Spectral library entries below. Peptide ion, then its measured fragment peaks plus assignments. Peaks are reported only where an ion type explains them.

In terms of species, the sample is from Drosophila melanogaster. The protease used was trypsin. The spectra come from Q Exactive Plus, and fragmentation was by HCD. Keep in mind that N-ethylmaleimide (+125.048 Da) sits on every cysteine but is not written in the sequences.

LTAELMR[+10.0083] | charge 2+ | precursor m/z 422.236
    86.097:1.000 [L/I immonium]
    187.144:0.607 [a2]
    629.333:0.239 [y5]
    215.139:0.227 [b2]
    197.129:0.084 [b2-H2O]
    185.128:0.076 [y1]
    730.379:0.073 [y6]
    74.061:0.071 [T immonium]
    558.295:0.052 [y4]
    429.253:0.051 [y3]
    84.045:0.046 [E-H2O immonium]
    102.055:0.030 [E immonium]
    104.053:0.028 [M immonium]
    268.166:0.026 [b3-H2O]
    316.168:0.025 [y2]
    365.693:0.014 [y6++]
Reliability: 0.99

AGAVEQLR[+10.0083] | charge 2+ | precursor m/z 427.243
    555.313:1.000 [y4]
    129.066:0.666 [b2]
    200.103:0.639 [b3]
    72.082:0.528 [V immonium]
    654.382:0.375 [y5]
    143.118:0.318 [AV-CO internal]
    327.695:0.238 [y5++]
    271.177:0.231 [a4]
    185.128:0.183 [y1]
    171.113:0.180 [AV internal]
    101.072:0.169 [a2]
    86.097:0.122 [L/I immonium]
    782.439:0.103 [y7]
    298.212:0.102 [y2]
    725.417:0.099 [y6]
    228.135:0.063 [GAV internal]
    299.172:0.058 [b4]
    229.119:0.057 [VE internal]
    102.056:0.050 [E immonium]
    537.301:0.049 [y4-H2O]
    84.045:0.046 [E-H2O immonium]
    363.214:0.038 [y6++]
    201.124:0.033 [VE-CO internal]
    418.238:0.025 [precursor-H2O++]
    391.724:0.023 [y7++]
    538.286:0.022 [y4-NH3]
    357.178:0.019 [VEQ internal]
    300.155:0.017 [AVE internal]
    318.690:0.017 [y5-H2O++]
    258.109:0.017 [EQ internal]
    382.720:0.014 [y7-H2O++]
Reliability: 0.99

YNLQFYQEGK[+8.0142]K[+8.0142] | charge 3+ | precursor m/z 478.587
    136.076:1.000 [Y immonium]
    120.081:0.233 [F immonium]
    915.492:0.176 [y7]
    137.117:0.171 [y1-H2O]
    278.114:0.129 [b2]
    513.767:0.106 [y8-NH3++]
    768.424:0.099 [y6]
    578.821:0.099 [y9++]
    155.127:0.094 [y1]
    242.150:0.092 [LQ internal]
    200.140:0.089 [NL-CO internal]
    101.072:0.086 [Q immonium]
    588.333:0.078 [y5-NH3]
    458.250:0.076 [y7++]
    605.360:0.075 [y5]
    513.273:0.072 [y8-H2O++]
    635.843:0.072 [y10++]
    627.330:0.064 [y10-NH3++]
    228.135:0.060 [NL internal]
    348.258:0.058 [y3]
    261.087:0.056 [b2-NH3]
    391.198:0.049 [b3]
    1043.550:0.047 [y8]
    522.278:0.046 [y8++]
    102.056:0.032 [E immonium]
    1026.524:0.031 [y8-NH3]
    194.138:0.029 [GK[+8.0142] internal]
    356.193:0.029 [NLQ internal]
    384.715:0.029 [y6++]
    250.118:0.029 [a2]
    459.291:0.025 [y4-H2O]
    649.300:0.023 [b5-NH3]
    502.230:0.021 [b4-NH3]
    519.256:0.020 [b4]
    587.348:0.018 [y5-H2O]
    292.130:0.015 [YQ internal]
Reliability: 0.99

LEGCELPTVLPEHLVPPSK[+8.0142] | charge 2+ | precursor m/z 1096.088
    436.265:1.000 [y4]
    1421.826:0.796 [y13]
    1755.904:0.404 [b15]
    1011.572:0.256 [y9]
    1124.657:0.256 [y10]
    657.256:0.181 [b5]
    770.340:0.170 [b6]
    742.345:0.165 [a6]
    1067.506:0.089 [b9]
    415.129:0.079 [EGC internal]
    300.156:0.078 [b3]
    243.134:0.076 [b2]
    639.244:0.075 [b5-H2O]
    528.214:0.072 [b4]
    1180.601:0.064 [b10]
    629.264:0.063 [a5]
    711.421:0.062 [y13++]
    576.317:0.058 [PEHLV internal]
    339.213:0.057 [y3]
    1223.728:0.053 [y11]
    1657.842:0.052 [b14 13C]
    1087.572:0.050 [precursor-NH3++]
    1534.924:0.048 [y14]
    535.336:0.046 [y5]
    1049.507:0.045 [b9-H2O]
    1403.822:0.045 [y13-H2O]
    1656.844:0.044 [b14]
    767.962:0.044 [y14++]
    418.255:0.043 [y4-H2O]
    544.173:0.037 [EGCE internal]
    471.193:0.037 [CEL internal]
    215.140:0.034 [a2]
    500.217:0.033 [a4]
    298.177:0.032 [PTV internal]
    358.108:0.032 [CE internal]
    1324.776:0.031 [y12]
    975.024:0.031 [y17++]
    211.144:0.029 [LP internal]
    397.119:0.029 [EGC-H2O internal]
    752.334:0.028 [b6-H2O]
    155.127:0.026 [y1]
    213.161:0.025 [VL internal]
    282.145:0.022 [b3-H2O]
    785.481:0.022 [y7]
Reliability: 0.99

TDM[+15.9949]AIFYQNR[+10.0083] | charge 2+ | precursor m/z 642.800
    737.361:1.000 [y5]
    850.445:0.395 [y6]
    921.482:0.350 [y7]
    435.155:0.347 [b4]
    590.293:0.294 [y4]
    364.118:0.219 [b3]
    219.078:0.117 [M[+15.9949]A internal]
    427.229:0.115 [y3]
    610.801:0.114 [precursor-CH4SO++]
    332.164:0.091 [M[+15.9949]AI internal]
    217.080:0.086 [b2]
    185.126:0.078 [y1]
    417.144:0.078 [b4-H2O]
    520.244:0.071 [a5]
    299.171:0.067 [y2]
    548.239:0.063 [b5]
    263.070:0.063 [DM[+15.9949] internal]
    346.107:0.058 [b3-H2O]
    334.107:0.057 [DM[+15.9949]A internal]
    1068.518:0.047 [y8]
    191.083:0.042 [M[+15.9949]A-CO internal]
    407.160:0.041 [a4]
    136.074:0.039 [Y immonium]
    502.764:0.039 [y8-CH4SO++]
    484.240:0.038 [b5-CH4SO]
    720.335:0.038 [y5-NH3]
    534.764:0.038 [y8++]
    1004.516:0.034 [y8-CH4SO]
    371.157:0.030 [b4-CH4SO]
    189.085:0.029 [a2]
    120.080:0.029 [F immonium]
    300.120:0.027 [b3-CH4SO]
    695.311:0.022 [b6]
    530.224:0.020 [b5-H2O]
    101.070:0.019 [Q immonium]
    633.798:0.017 [precursor-H2O++]
    447.189:0.015 [DM[+15.9949]AI internal]
    199.070:0.014 [b2-H2O]
Reliability: 0.99